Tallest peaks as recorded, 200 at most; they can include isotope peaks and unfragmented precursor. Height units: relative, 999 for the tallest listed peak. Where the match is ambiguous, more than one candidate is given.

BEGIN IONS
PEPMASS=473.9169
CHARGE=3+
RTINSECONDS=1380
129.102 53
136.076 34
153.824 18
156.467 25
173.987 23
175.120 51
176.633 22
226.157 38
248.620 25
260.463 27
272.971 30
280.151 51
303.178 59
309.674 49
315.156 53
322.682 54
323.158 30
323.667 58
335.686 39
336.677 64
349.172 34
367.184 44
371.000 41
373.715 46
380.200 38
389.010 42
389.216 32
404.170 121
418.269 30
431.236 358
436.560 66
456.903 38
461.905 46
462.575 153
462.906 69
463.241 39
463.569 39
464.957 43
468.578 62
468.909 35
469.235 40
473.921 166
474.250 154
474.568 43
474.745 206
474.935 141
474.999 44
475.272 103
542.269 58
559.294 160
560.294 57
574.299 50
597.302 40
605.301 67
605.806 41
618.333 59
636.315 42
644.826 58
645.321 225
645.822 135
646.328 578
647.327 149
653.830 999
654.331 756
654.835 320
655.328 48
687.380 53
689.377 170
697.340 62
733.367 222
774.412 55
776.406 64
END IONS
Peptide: LPKYNASSQQQR
P(correct): 0.99
Mods: none
Formula: C60H98N20O20
Mass error: +1.6 ppm
Share of listed intensity explained: 64%
Organism: Homo sapiens
Peak labels:
m/z 136.076: imm(Y)
m/z 175.120: y1+
m/z 226.157: internal PK
m/z 280.151: y4++
m/z 303.178: y2+
m/z 315.156: y5-NH3++
m/z 323.667: y5++
m/z 335.686: b6-NH3++
m/z 367.184: y6++
m/z 389.216: internal PKY
m/z 431.236: y3+
m/z 542.269: y4-NH3+
m/z 559.294: y4+
m/z 560.294: y4+ isotope
m/z 574.299: internal PKYNA
m/z 605.301: y10++
m/z 605.806: y10++ isotope
m/z 644.826: y11-H2O++
m/z 645.321: y11-NH3++
m/z 645.822: y11-NH3++ isotope
m/z 646.328: y5+
m/z 647.327: y5+ isotope
m/z 653.830: y11++
m/z 654.331: y11++ isotope
m/z 654.835: y11++ 2nd isotope
m/z 687.380: b6+
m/z 733.367: y6+
m/z 774.412: b7+

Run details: Sample organism: Homo sapiens. Note that fragmentation was by HCD.